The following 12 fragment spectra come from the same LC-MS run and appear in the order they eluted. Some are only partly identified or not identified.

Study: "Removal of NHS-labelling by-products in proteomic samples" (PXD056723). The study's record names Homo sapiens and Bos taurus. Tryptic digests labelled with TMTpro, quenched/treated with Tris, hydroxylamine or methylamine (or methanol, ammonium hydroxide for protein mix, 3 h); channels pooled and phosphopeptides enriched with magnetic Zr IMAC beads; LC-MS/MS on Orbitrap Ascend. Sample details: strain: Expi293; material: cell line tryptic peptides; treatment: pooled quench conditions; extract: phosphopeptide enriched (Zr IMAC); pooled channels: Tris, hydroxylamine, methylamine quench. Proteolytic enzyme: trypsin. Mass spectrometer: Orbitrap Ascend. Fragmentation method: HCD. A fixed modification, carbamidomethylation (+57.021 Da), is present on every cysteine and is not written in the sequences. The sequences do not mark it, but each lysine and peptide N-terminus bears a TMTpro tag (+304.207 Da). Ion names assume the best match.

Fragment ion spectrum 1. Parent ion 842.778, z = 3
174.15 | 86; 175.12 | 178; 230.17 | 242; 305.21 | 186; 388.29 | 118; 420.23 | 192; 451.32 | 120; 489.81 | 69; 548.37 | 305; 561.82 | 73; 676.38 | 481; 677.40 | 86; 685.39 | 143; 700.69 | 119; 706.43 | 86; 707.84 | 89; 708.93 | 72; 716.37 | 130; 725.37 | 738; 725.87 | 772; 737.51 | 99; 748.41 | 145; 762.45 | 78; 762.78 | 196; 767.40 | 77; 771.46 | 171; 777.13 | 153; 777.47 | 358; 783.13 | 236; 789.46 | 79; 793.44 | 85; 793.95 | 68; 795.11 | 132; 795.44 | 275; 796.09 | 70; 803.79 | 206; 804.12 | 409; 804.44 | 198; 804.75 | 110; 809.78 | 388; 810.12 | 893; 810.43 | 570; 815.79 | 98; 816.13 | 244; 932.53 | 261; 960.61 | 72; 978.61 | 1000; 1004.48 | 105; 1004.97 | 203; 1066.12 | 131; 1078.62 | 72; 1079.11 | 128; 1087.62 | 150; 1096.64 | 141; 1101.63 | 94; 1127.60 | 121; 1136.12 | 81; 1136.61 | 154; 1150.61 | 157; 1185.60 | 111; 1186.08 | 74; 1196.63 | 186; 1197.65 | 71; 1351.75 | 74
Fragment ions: 305.21 = tag ion, 451.32 = y1, 489.81 = b4-H3PO4++, 548.37 = y2, 676.38 = y10-H3PO4++, 706.43 = y4, 725.37 = y10++, 725.87 = y10++ isotope, 737.51 = b1, 748.41 = b8-H3PO4++, 809.78 = precursor-H3PO4+++, 810.12 = precursor-H3PO4+++ isotope, 932.53 = y6, 978.61 = b4-H3PO4, 1351.75 = y10-H3PO4
Best hit: KGTT(ph)PPRS(ph)PEASPK picked at isotope +1, 85%

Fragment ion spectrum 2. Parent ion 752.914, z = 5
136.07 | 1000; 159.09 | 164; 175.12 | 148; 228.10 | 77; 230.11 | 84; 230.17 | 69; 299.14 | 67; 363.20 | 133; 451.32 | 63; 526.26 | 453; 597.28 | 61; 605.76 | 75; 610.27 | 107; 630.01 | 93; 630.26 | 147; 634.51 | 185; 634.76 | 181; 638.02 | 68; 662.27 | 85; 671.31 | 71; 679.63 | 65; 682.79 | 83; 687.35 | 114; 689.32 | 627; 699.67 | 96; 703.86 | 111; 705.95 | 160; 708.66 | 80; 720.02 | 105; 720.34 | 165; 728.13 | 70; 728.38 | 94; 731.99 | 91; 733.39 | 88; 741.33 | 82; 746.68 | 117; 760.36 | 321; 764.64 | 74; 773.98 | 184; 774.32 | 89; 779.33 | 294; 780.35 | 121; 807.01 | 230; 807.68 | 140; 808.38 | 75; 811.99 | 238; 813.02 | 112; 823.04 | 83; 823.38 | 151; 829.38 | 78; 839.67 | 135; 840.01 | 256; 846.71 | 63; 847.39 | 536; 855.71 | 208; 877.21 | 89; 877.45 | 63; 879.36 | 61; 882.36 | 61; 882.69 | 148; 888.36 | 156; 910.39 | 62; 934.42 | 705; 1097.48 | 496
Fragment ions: 136.07 = imm. Y, 159.09 = imm. W, 175.12 = y1, 230.11 = int(TQ), 363.20 = y3, 526.26 = y4, 671.31 = y5-H2O, 689.32 = y5, 760.36 = y6, 773.98 = b15+++, 811.99 = b16+++, 829.38 = y7-H2O, 847.39 = y7, 888.36 = b18+++, 934.42 = y8, 1097.48 = y9
Best hit: RS(ph)RSHS(ph)DNDRPNCSWNTQYSSAYYTSR picked at isotope +1, 20%; else RS(ph)RS(ph)HSDNDRPNCSWNTQYSSAYYTSR picked at isotope +1, 15%; else RSRS(ph)HS(ph)DNDRPNCSWNTQYSSAYYTSR picked at isotope +1, 15%; else RSRSHS(ph)DNDRPNCS(ph)WNTQYSSAYYTSR picked at isotope +1, 10%

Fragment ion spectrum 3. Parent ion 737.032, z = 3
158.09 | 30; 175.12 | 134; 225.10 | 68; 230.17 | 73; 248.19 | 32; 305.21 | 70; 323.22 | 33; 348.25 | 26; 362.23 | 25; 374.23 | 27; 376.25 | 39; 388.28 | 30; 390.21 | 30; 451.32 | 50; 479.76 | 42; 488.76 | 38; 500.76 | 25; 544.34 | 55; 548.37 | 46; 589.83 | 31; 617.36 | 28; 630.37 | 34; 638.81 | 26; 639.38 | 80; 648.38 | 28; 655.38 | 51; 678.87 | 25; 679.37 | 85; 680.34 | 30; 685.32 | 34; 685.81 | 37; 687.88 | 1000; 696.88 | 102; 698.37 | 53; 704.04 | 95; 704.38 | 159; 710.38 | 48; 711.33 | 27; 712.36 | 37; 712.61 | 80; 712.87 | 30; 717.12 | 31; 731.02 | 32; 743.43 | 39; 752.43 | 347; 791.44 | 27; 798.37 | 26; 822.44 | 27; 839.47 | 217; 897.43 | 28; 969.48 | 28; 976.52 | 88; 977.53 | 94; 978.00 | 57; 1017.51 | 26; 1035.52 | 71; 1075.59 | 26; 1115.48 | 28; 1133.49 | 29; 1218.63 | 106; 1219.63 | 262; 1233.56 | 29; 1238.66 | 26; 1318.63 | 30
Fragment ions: 158.09 = y1-NH3, 175.12 = y1, 305.21 = tag ion, 362.23 = b1, 479.76 = y9-H2O++, 488.76 = y9++, 544.34 = b3-H3PO4, 655.38 = y6, 685.32 = b10++, 685.81 = b10++ isotope, 704.04 = precursor-H3PO4+++, 704.38 = precursor-H3PO4+++ isotope, 711.33 = b4-H2O, 731.02 = precursor-NH3+++, 752.43 = y7, 798.37 = b5-H2O, 822.44 = y8-NH3, 839.47 = y8, 976.52 = y9, 977.53 = y9 isotope, 1035.52 = b8-H3PO4, 1075.59 = y10, 1115.48 = b8-H2O, 1133.49 = b8
Best hit: GS(ph)ISSTSEVHSPPNVGLR picked at isotope +1, 80%

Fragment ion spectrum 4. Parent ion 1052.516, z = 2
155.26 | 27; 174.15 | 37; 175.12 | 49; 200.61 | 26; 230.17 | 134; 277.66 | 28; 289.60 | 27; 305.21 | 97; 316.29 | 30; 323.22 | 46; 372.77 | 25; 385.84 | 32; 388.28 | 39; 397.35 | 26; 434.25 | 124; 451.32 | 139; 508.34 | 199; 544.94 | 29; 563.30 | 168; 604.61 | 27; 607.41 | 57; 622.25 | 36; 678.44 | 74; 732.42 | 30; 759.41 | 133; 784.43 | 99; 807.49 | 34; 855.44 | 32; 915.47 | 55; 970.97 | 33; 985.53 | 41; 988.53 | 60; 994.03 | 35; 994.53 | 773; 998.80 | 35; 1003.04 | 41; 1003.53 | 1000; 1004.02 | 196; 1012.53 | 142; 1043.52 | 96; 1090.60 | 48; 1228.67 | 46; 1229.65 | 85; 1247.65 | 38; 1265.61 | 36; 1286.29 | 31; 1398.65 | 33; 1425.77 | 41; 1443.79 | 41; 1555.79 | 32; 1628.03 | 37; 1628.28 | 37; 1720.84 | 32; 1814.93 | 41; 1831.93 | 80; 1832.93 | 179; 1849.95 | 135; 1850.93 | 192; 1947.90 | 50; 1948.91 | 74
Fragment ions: 305.21 = tag ion, 434.25 = b1, 451.32 = y1, 508.34 = y2, 563.30 = b2, 607.41 = y3, 678.44 = y4, 759.41 = b4, 807.49 = y5, 915.47 = b6-H3PO4, 1003.04 = precursor-H3PO4++, 1003.53 = precursor-H3PO4++ isotope, 1043.52 = precursor-NH3++, 1090.60 = y8, 1398.65 = b11-H3PO4
Best hit: EEPVSS(ph)GPEEAVGK picked at isotope +1, 60%; else EEPVS(ph)SGPEEAVGK picked at isotope +1, 35%

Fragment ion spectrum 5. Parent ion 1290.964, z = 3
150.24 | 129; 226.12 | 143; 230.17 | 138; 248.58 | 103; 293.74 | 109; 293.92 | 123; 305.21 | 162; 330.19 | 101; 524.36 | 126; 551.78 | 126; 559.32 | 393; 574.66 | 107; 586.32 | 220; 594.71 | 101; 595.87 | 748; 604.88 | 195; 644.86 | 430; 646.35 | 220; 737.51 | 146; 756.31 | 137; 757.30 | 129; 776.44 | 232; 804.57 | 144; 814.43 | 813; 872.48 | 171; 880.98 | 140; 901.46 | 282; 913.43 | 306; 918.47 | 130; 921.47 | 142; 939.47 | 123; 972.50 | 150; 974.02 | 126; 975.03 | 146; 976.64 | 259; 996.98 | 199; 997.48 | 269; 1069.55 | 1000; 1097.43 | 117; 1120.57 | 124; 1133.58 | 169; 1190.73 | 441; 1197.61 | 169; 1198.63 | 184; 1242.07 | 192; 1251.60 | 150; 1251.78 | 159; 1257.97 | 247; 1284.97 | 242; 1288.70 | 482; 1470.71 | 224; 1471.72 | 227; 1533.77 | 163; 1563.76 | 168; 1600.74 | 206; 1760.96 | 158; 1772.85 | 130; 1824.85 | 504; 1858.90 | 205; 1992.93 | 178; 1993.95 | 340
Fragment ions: 226.12 = int(PQ), 305.21 = tag ion, 559.32 = y5, 595.87 = b6-H3PO4++, 644.86 = b6++, 646.35 = y6, 737.51 = b1, 814.43 = y8, 901.46 = y9, 972.50 = y10, 974.02 = b14-H3PO4++, 976.64 = b4-H3PO4, 996.98 = y20++, 997.48 = y20++ isotope, 1069.55 = y11, 1190.73 = b6-H3PO4, 1197.61 = y12, 1288.70 = b6, 1470.71 = y15, 1471.72 = y15 isotope, 1824.85 = y18, 1992.93 = y20, 1993.95 = y20 isotope
Best hit: KAS(ph)VVDPSTESSPAPQEGSEQPASPASPLSSR picked at isotope +2, 90%

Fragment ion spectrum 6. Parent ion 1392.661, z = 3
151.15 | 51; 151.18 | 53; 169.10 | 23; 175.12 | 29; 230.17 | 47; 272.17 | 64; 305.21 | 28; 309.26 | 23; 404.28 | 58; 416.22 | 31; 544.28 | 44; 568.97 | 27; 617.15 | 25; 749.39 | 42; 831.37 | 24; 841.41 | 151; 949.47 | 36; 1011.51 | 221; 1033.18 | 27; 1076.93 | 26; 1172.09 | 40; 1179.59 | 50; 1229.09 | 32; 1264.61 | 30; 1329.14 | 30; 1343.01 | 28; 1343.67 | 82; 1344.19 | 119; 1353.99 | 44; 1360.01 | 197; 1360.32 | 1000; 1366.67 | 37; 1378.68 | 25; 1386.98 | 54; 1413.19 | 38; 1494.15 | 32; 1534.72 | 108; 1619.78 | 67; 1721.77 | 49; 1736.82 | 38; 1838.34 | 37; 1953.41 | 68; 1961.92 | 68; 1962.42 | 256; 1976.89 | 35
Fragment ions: 175.12 = y1, 272.17 = y2, 305.21 = tag ion, 404.28 = b1, 416.22 = y4, 544.28 = y5, 749.39 = b4, 841.41 = y8, 949.47 = b6, 1011.51 = y10, 1264.61 = b17++, 1386.98 = precursor-NH3+++, 1721.77 = b12, 1736.82 = y17-H3PO4
Best hit: VSEEAESQQQWDTSKGEQVS(ph)QN(deam)GLPAEQGSPR, 55%; else VSEEAESQQQWDTSKGEQVS(ph)QNGLPAEQGSPR picked at isotope +1, 15%; else VSEEAESQQQWDTSKGEQ(deam)VS(ph)QNGLPAEQGSPR, 15%

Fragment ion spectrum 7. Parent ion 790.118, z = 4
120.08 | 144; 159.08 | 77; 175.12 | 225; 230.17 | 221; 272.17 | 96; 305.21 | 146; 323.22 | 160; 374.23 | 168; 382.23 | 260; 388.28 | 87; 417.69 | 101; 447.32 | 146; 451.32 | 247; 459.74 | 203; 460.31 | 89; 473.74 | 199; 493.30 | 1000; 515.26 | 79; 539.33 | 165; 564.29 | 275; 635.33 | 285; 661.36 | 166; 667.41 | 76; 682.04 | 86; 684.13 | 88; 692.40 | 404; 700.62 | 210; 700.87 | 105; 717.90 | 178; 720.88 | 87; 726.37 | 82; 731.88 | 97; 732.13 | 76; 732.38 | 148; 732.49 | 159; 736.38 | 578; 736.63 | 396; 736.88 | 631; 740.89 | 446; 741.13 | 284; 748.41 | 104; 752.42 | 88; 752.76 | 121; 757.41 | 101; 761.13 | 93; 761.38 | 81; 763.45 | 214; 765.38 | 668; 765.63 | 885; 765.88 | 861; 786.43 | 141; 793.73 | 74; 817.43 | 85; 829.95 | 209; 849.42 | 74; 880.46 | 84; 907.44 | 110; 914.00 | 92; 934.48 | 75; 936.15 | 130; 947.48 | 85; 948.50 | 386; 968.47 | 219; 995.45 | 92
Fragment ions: 175.12 = y1, 305.21 = tag ion, 539.33 = y6++, 564.29 = b3, 635.33 = b4, 661.36 = y8++, 717.90 = y9++, 748.41 = b5, 765.38 = precursor-H3PO4++++, 765.63 = precursor-H3PO4++++ isotope, 765.88 = precursor-H3PO4++++ 2nd isotope, 786.43 = y10++, 817.43 = b6-H3PO4, 829.95 = y11++, 914.00 = y13-H3PO4++
Best hit: GSDALS(ph)ETSS(ph)VSHIEDLEKVER picked at isotope +1, 40%; else GSDALS(ph)ETS(ph)SVSHIEDLEKVER picked at isotope +1, 20%; else GSDALS(ph)ET(ph)SSVSHIEDLEKVER picked at isotope +1, 15%; else GSDALSETS(ph)S(ph)VSHIEDLEKVER picked at isotope +1, 5%

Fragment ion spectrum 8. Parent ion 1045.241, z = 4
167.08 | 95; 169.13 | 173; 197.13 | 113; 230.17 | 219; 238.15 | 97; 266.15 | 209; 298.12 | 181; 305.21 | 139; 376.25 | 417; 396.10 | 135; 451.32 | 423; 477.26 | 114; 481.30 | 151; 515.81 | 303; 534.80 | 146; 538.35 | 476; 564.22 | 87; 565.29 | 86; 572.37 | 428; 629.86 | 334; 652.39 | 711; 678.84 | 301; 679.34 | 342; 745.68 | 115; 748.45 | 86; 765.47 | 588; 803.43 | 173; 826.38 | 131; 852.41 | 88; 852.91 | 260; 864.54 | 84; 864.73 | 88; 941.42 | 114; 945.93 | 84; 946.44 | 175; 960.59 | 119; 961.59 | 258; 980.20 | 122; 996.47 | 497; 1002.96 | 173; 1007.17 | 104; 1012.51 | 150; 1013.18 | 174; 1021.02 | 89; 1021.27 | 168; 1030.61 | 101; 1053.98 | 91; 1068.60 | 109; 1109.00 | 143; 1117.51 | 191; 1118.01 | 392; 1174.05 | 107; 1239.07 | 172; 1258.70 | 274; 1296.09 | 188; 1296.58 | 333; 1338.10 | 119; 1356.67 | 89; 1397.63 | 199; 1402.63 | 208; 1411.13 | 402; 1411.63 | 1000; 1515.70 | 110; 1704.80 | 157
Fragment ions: 169.13 = int(PV-CO), 197.13 = int(PV), 305.21 = tag ion, 396.10 = int(PMS(ph)), 451.32 = y1, 481.30 = y6++, 515.81 = y7-H3PO4++, 538.35 = y2, 565.29 = b2, 629.86 = y9-H3PO4++, 652.39 = y3, 678.84 = y9++, 679.34 = y9++ isotope, 748.45 = y4-NH3, 765.47 = y4, 852.91 = b12++, 864.54 = y5, 945.93 = b14++, 946.44 = b14++ isotope, 961.59 = y6, 1002.96 = b15++, 1030.61 = y7-H3PO4, 1109.00 = b17-NH3++, 1117.51 = b17++, 1118.01 = b17++ isotope, 1174.05 = b18++, 1258.70 = y9-H3PO4, 1296.09 = b20++, 1296.58 = b20++ isotope, 1338.10 = b21-NH3++, 1356.67 = y9, 1402.63 = b22-NH3++, 1411.13 = b22++, 1411.63 = b22++ isotope, 1704.80 = b12
Best hit: MESLSSHRIDEDGENTQIEDTEPMS(ph)PVLNSK picked at isotope +1, 90%; else MESLSSHRLDEDGENTQIEDTEPMS(ph)PVLNSK picked at isotope +1, 10%

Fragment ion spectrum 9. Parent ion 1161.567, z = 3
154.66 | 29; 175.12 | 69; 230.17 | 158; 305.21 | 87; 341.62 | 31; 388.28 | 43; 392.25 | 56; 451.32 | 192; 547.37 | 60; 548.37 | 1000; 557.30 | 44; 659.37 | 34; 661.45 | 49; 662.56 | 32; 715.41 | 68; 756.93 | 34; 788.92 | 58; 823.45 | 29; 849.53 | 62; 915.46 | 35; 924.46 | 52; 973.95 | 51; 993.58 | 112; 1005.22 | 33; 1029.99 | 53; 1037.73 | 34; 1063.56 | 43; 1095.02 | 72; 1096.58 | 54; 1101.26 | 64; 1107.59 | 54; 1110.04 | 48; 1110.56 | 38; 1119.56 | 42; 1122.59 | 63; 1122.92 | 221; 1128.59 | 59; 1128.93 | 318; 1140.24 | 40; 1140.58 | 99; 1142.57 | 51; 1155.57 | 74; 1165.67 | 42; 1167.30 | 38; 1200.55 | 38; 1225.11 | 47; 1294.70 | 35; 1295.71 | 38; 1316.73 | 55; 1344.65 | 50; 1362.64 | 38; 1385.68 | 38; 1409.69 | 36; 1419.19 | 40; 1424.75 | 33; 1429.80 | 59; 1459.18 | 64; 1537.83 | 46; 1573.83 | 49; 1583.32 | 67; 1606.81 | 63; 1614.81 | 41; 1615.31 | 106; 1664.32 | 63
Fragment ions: 305.21 = tag ion, 392.25 = b1, 451.32 = y1, 548.37 = y2, 661.45 = y3, 715.41 = b7++, 788.92 = b8++, 849.53 = y5, 924.46 = b11-H3PO4++, 993.58 = y7, 1029.99 = b12++, 1110.04 = b14-H3PO4++, 1128.59 = precursor-H3PO4+++, 1155.57 = precursor-NH3+++, 1165.67 = y9, 1200.55 = b15-H2O++, 1294.70 = y10, 1295.71 = y10 isotope, 1316.73 = b6, 1429.80 = b7, 1459.18 = b21-NH3++
Best hit: SFSKEELM(ox)S(ph)SDLEETAGSTSIPK picked at isotope +1, 60%; else SFSKEELM(ox)SS(ph)DLEETAGSTSIPK picked at isotope +1, 40%

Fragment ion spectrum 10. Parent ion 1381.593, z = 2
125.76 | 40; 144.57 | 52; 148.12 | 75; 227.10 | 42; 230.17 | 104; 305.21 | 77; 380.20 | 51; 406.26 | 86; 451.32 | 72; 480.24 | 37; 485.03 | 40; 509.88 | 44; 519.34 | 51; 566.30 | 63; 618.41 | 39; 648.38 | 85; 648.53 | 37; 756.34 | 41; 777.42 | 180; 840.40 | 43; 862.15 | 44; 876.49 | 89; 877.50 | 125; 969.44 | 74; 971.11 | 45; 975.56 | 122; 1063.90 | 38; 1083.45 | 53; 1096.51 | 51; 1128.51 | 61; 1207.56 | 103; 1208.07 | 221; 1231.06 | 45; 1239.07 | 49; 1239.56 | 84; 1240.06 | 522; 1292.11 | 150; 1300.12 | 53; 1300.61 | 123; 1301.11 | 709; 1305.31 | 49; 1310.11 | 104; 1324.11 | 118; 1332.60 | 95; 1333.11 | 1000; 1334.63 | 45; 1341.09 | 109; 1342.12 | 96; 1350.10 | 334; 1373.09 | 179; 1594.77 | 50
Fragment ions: 305.21 = tag ion, 406.26 = b1, 519.34 = b2, 566.30 = y6-H3PO4, 648.38 = b3, 777.42 = b4, 876.49 = b5, 877.50 = b5 isotope, 975.56 = b6
Best hit: TLEEVVM(ox)AEEEDEGTDRPGS(ph)PA picked at isotope +1, 85%

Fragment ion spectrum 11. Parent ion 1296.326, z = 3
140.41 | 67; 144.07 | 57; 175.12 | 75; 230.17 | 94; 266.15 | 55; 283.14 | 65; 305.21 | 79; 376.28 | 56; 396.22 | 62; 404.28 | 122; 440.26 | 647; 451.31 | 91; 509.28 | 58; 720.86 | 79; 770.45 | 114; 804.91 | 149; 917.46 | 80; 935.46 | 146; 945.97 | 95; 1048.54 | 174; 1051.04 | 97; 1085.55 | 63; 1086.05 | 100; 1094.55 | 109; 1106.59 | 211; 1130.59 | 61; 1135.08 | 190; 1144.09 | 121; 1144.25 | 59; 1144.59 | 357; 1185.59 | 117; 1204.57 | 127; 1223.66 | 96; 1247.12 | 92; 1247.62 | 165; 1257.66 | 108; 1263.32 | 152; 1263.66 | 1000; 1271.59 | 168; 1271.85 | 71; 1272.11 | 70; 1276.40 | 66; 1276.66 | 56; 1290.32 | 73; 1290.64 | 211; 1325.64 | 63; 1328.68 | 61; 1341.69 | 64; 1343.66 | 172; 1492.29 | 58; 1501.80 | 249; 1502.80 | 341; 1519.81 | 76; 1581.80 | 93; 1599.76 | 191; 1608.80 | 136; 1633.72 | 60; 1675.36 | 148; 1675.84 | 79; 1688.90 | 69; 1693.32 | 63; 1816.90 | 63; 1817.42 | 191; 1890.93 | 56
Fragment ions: 175.12 = y1, 266.15 = int(PPA), 283.14 = int(PQG), 305.21 = tag ion, 376.28 = a1, 396.22 = int(QGPL), 404.28 = b1, 440.26 = y4, 509.28 = y5-H3PO4, 720.86 = b11++, 804.91 = b13++, 917.46 = b15++, 935.46 = b6, 945.97 = b16++, 1048.54 = b7, 1051.04 = b18++, 1085.55 = b19-H2O++, 1086.05 = b19-NH3++, 1094.55 = b19++, 1106.59 = y11-H3PO4, 1135.08 = b20-H2O++, 1144.09 = b20++, 1144.59 = b20++ isotope, 1185.59 = b8, 1204.57 = y11, 1263.32 = precursor-H3PO4+++, 1263.66 = precursor-H3PO4+++ isotope, 1290.32 = precursor-NH3+++, 1290.64 = precursor-NH3+++ isotope, 1325.64 = b10-H2O, 1341.69 = b24++, 1343.66 = b10, 1501.80 = y15-H3PO4, 1502.80 = y15-H3PO4 isotope, 1599.76 = y15, 1608.80 = b13, 1816.90 = b15-NH3, 1890.93 = b16
Best hit: VSGEEELHTGPPAPQGPLSVPQGLPTQSLAS(ph)PPAR picked at isotope +1, 85%

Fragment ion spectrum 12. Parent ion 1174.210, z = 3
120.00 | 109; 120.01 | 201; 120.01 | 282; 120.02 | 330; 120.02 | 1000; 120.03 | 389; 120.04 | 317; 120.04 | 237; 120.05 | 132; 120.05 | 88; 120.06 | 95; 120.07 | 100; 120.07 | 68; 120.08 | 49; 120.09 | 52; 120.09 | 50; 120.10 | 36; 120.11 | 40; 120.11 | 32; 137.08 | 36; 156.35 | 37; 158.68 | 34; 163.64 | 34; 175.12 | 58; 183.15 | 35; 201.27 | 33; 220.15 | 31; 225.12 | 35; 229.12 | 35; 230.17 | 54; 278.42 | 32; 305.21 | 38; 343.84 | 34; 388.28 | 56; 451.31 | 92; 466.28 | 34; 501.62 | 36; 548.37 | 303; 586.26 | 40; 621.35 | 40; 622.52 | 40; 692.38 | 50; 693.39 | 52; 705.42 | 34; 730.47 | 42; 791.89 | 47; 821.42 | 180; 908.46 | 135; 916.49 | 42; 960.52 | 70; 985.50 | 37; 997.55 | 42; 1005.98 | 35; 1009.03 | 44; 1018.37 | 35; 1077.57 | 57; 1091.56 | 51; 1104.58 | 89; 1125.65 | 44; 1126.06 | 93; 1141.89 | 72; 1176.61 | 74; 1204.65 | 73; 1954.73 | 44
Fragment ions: 305.21 = tag ion, 451.31 = y1, 548.37 = y2, 586.26 = y7-H2O++, 621.35 = b4, 692.38 = b5, 693.39 = b5 isotope, 730.47 = y4-H3PO4, 821.42 = b6, 908.46 = b7, 960.52 = y6-H3PO4, 1091.56 = y7-H3PO4, 1104.58 = b9, 1204.65 = y8-H3PO4
Best hit: GSATAESPVACSNSCSSFILMDDLS(ph)PK picked at isotope +1, 90%